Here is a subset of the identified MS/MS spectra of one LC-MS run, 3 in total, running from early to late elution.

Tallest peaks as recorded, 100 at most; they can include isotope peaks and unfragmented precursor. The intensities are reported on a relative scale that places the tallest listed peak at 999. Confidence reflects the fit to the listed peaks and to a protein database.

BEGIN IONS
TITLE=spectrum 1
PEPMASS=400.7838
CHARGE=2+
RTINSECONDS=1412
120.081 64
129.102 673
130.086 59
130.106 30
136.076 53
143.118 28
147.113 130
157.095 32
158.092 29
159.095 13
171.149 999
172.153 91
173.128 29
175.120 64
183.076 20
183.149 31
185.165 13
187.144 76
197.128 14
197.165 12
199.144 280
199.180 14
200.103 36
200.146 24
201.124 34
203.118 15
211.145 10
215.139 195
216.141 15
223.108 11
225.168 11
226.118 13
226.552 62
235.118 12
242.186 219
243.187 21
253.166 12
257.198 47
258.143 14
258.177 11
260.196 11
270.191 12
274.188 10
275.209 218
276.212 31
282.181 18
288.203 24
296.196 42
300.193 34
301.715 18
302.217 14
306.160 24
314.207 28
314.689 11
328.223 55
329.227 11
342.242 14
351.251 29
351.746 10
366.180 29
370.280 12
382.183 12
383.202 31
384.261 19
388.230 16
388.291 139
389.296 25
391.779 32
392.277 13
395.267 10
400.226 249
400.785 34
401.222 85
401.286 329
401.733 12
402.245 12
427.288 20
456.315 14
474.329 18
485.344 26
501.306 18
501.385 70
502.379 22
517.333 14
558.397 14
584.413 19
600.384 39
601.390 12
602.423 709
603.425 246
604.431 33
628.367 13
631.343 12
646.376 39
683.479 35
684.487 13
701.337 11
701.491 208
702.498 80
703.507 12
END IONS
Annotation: 147.113: y1 | 275.209: y2 | 388.291: y3 | 602.423: y5 | 301.715: y5(2+) | 701.491: y6 | 351.251: y6(2+) | 199.144: b2 | 300.193: b3 | 129.102: y1-H2O | 130.086: y1-NH3 | 257.198: y2-H2O | 258.177: y2-NH3 | 370.280: y3-H2O | 584.413: y5-H2O | 683.479: y6-H2O | 342.242: y6-H2O(2+) | 282.181: b3-H2O | 395.267: b4-H2O | 171.149: a2 | 391.779: p-H2O(2+) | 400.785: p(2+) | 173.128: int(VT-CO) | 187.144: int(TL-CO) | 197.128: int(TL-H2O) | 201.124: int(VT) | 215.139: int(TL) | 242.186: int(LK) | 296.196: int(VTL-H2O) | 314.207: int(VTL) | 328.223: int(TLL) | 427.288: int(VTLL) | 456.315: int(TLLK) | 130.106: y1-H2O isotope | 172.153: a2 isotope | 200.146: b2 isotope | 216.141: int(TL) isotope | 243.187: int(LK) isotope | 276.212: y2 isotope | 302.217: y5(2+) isotope | 329.227: int(TLL) isotope | 389.296: y3 isotope | 392.277: p-H2O(2+) isotope | 603.425: y5 isotope | 604.431: y5 2nd isotope | 684.487: y6-H2O isotope | 702.498: y6 isotope | 703.507: y6 2nd isotope
Leading candidate: VVTLLKK - 99%
Precursor error: -0.1 ppm | From protein: Hypoxanthine phosphoribosyltransferase (Ferpe_2046, H9UF00) | Precursor neutral mass: 799.553 Da

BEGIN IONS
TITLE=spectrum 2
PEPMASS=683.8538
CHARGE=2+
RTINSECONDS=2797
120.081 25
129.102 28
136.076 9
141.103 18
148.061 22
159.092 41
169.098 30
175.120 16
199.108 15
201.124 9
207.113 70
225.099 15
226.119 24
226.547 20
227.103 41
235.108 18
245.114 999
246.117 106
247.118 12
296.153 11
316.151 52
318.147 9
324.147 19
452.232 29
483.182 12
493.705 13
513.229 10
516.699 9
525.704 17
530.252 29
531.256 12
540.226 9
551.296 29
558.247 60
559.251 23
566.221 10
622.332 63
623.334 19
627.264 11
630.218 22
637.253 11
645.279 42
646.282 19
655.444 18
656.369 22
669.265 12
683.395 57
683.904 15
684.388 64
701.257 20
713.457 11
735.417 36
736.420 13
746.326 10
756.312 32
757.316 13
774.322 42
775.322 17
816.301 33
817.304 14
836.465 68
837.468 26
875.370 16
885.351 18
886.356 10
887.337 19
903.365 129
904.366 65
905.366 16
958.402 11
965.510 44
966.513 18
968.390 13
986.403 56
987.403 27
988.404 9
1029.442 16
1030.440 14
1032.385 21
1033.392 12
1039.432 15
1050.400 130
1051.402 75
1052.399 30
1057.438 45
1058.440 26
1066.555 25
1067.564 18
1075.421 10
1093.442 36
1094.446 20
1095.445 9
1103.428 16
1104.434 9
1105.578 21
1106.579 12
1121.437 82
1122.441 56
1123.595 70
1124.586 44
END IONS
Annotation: 175.120: y1 | 452.232: y3 | 551.296: y4 | 622.332: y5 | 735.417: y6 | 836.465: y7 | 965.510: y8 | 1066.555: y9 | 226.119: b3-H2O | 513.229: b6-H2O | 136.076: imm. Y | 623.334: y5 isotope | 736.420: y6 isotope | 837.468: y7 isotope | 966.513: y8 isotope | 1067.564: y9 isotope
Leading candidate: GSVGTETLAVYNR - 99%
Precursor error: +3.1 ppm | From protein: Carbohydrate ABC transporter membrane protein 1, CUT1 family (Ferpe_0505, H9UAV0) | Precursor neutral mass: 1365.693 Da

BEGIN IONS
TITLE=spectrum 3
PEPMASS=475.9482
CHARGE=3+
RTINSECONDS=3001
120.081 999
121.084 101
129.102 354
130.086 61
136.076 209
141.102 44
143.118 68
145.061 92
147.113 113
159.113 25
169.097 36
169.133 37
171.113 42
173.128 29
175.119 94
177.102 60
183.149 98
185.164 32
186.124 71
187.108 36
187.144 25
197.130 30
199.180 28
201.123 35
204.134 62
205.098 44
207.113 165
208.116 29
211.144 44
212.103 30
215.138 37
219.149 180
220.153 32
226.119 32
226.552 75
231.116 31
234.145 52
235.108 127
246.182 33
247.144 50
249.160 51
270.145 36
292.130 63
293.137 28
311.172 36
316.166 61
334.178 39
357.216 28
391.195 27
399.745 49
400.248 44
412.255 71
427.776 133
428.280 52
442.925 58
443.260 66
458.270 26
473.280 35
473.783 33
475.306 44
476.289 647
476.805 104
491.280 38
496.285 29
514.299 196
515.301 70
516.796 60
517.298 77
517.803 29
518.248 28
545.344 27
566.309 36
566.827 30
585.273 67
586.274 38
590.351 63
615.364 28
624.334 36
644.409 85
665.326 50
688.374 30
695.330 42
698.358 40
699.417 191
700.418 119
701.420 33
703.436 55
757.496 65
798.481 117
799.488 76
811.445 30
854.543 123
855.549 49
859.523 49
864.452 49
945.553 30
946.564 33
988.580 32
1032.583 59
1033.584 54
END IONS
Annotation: 147.113: y1 | 234.145: y2 | 491.280: y4 | 590.351: y5 | 703.436: y6 | 859.523: y8 | 988.580: y9 | 615.364: y12(2+) | 442.925: y13(3+) | 197.130: b2 | 624.334: b7 | 129.102: y1-H2O | 130.086: y1-NH3 | 473.280: y4-H2O | 169.133: a2 | 443.260: y13(3+) isotope
Leading candidate: VPAGLEGVIVKESK - 90%
Precursor error: -0.8 ppm | From protein: Periplasmic serine protease, Do/DeqQ family (Ferpe_1289, H9UCX6) | Precursor neutral mass: 1424.823 Da
Probably co-isolated: SGFVSFVGKPNVGK/3 at m/z 474.93, with 145.061: b2 | 204.134: y2 | 292.130: b3 | 514.299: y5 | 699.417: y7 | 798.481: y8 | 945.553: y9 | 1032.583: y10

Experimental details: organism=Fervidobacterium pennivorans DSM 9078. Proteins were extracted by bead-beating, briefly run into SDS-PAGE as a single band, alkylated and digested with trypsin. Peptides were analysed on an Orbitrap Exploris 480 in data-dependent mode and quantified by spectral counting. Experimental condition: strain: DSM 9078; genome: CP003260. Digest: trypsin. Instrument for these spectra: Orbitrap Exploris 480.